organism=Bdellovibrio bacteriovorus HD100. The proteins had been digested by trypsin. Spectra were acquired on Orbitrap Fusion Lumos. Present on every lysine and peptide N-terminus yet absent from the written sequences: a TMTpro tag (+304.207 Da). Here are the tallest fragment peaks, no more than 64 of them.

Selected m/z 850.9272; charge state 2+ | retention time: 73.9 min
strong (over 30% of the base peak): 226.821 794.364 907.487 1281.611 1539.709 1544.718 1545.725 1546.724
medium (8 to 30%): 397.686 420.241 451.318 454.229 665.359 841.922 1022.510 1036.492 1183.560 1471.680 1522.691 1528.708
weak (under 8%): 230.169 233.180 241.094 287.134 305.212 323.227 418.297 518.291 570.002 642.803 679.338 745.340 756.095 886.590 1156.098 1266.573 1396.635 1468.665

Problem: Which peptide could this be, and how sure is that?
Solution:
- DMQDIEFTIER (99%)

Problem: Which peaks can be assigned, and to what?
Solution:
y_2-NH3	287.134
whole tag	305.212
b_1	420.241
y_4	518.291
y_5	665.359
b_3	679.338
b_4	794.364
p-H2O^2	841.922
y_7	907.487
y_8	1022.510
b_6	1036.492
b_7	1183.560
y_10	1281.611